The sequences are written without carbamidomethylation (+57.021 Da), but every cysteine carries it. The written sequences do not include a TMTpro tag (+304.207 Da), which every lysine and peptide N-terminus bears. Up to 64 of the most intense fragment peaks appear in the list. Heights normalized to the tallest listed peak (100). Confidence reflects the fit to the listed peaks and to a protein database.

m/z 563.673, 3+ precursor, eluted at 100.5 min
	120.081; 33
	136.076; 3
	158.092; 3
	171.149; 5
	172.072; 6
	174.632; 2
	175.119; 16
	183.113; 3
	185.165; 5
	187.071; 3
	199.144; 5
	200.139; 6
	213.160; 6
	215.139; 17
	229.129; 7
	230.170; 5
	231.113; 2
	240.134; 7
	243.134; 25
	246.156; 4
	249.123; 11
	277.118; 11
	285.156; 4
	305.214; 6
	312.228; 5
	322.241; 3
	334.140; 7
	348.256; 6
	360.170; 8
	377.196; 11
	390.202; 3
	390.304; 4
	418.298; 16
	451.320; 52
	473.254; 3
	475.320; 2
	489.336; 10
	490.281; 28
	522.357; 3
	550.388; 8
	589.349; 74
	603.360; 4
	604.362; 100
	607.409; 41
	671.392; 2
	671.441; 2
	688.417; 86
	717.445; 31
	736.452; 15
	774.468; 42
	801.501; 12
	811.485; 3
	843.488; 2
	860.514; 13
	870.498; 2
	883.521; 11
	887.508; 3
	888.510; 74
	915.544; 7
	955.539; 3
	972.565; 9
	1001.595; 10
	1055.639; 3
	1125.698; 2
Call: IADIGNIVVLMAR
ID confidence: 99%
PTMs: only the fixed ones; Chemical formula: C69[13C]7H134N18[15N]2O20S; Backbone bonds with an ion: 12 of 12; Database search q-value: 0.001; Observed mass: 1687.997 Da; Cleavage: one end was not made by the enzyme; Order taken from the database: none
Peak labels: 158.092: y1-NH3, 171.149: int VV-CO, 172.072: int GN, 175.119: y1, 185.165: int IV-CO, 187.071: int AD, 199.144: int VV, 213.160: int IV, 229.129: y2-NH3, 246.156: y2, 285.156: int IGN, 305.214: whole tag, 312.228: int IVV, 360.170: y3-NH3, 377.196: y3, 390.304: a1, 418.298: b1, 473.254: y4-NH3, 489.336: b2, 490.281: y4, 589.349: y5, 604.362: b3, 671.392: y6-NH3, 688.417: y6, 717.445: b4, 774.468: b5, 801.501: y7, 860.514: a6, 870.498: b6-H2O, 888.510: b6, 915.544: y8, 955.539: y9-NH3, 972.565: y9, 1001.595: b7

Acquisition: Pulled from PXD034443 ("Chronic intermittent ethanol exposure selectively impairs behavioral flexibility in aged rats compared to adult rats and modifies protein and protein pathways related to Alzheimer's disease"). In terms of species, the sample is from Rattus norvegicus. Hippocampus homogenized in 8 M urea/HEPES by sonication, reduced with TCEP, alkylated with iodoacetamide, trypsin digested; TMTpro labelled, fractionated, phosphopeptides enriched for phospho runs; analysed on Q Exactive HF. Sample details: material: hippocampus; time: young adult (8 weeks old at start); tmt mix: ethanol gavage and water gavage rats; fraction: 21. The proteins had been digested by trypsin. Data were collected on Q Exactive HF.